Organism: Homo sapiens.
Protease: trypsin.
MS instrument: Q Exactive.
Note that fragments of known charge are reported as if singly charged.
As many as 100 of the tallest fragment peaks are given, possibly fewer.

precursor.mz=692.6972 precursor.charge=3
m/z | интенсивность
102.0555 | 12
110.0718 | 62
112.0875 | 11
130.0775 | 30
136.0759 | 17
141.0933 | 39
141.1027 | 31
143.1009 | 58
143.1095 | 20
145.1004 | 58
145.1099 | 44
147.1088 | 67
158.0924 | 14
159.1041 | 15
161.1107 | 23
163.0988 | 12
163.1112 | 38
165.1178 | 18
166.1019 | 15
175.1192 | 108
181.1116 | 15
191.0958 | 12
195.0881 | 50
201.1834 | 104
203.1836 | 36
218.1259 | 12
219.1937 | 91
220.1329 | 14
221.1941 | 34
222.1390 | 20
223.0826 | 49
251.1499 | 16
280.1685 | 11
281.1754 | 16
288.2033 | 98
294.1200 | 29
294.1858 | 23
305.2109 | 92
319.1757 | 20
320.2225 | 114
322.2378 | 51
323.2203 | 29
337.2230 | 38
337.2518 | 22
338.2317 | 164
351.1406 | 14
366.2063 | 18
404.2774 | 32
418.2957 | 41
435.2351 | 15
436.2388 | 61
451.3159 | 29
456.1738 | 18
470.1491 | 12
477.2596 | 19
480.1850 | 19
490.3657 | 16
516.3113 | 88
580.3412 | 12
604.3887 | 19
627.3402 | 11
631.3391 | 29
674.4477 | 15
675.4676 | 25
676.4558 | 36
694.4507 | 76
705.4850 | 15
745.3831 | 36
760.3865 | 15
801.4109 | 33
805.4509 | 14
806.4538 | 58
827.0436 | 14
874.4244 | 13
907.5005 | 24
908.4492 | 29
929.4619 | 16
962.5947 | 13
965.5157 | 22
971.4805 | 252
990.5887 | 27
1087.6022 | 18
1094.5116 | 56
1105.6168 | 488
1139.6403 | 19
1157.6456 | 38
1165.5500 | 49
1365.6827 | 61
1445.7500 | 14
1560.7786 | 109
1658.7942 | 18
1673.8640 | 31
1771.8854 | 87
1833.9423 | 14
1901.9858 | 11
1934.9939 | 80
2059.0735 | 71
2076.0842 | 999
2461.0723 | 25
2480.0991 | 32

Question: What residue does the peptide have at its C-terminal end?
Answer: Arginine, i.e. R.

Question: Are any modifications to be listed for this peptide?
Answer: Yes. The peptide carries the following: an iTRAQ 8-plex tag on the N-terminus.

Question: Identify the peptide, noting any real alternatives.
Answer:
#1 [+304.2054]-IIRSSEDPNEDIVER (prob. 99%)

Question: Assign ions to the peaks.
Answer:
102.0555,imm E
112.0875,imm R-NH3
158.0924,y1-NH3
175.1192,y1
305.2109,cleaved tag
418.2957,b1
456.1738,internal-EDPN
516.3113,y4
631.3391,y5
760.3865,y6
874.4244,y7
962.5947,a6
971.4805,y8
990.5887,b6
1087.6022,b7-H2O
1105.6168,b7
1445.7500,b10
1560.7786,b11
1658.7942,y14
1673.8640,b12
1901.9858,b14
2076.0842,precursor

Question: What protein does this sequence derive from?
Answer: Immunoglobulin J chain (JCHAIN, P01591), residues 44 to 58.

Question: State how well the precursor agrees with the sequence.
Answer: Calc. m/z 692.7007, error -5.0 ppm.

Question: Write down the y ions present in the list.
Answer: y1, y4, y5, y6, y7, y8 and y14.

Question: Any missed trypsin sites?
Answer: 1 skipped, after R3.